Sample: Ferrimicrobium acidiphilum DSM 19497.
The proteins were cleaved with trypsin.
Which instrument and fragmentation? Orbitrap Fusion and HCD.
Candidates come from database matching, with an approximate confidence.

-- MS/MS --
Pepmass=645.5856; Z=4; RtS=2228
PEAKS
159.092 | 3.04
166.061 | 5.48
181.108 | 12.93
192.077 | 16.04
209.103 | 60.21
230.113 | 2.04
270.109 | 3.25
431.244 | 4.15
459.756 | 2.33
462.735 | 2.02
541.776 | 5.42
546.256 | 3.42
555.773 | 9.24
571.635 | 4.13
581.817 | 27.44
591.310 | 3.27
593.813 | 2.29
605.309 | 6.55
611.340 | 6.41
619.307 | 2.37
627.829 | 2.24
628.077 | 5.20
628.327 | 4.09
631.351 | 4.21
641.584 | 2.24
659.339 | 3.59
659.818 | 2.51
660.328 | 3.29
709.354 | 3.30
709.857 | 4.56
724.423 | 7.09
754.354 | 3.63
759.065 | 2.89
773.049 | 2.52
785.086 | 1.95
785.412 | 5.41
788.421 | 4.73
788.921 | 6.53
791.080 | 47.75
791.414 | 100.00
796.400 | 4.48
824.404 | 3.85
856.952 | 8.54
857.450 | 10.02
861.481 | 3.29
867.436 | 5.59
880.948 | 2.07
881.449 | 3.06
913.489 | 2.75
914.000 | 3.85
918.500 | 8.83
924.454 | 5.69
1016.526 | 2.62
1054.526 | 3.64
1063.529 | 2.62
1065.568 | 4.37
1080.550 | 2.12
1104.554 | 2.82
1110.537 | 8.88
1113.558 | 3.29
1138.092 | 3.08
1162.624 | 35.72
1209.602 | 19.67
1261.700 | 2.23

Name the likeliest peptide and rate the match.
* AHPGDYLLHGAWVPFGHITYTVK (99%)

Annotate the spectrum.
159.092 immonium W
181.108 a2
209.103 b2
270.109 internal PGD
431.244 y7 2+
459.756 y8 2+
546.256 internal PGDYL
571.635 y15 3+
581.817 y10 2+
611.340 y5
619.307 b17 3+
627.829 y22 4+
628.077 y22 4+ 13C
628.327 y22 4+ 13C2
631.351 y11 2+
659.339 internal PGDYLL
659.818 b12 2+
709.354 b13 2+
709.857 b13 2+ 13C
724.423 y6
754.354 b7
788.421 y14 2+
788.921 y14 2+ 13C
791.080 y21 3+
791.414 y21 3+ 13C
856.952 y15 2+
857.450 y15 2+ 13C
861.481 y7
867.436 b8
913.489 y16 2+
918.500 y8
1065.568 y9
1162.624 y10
1261.700 y11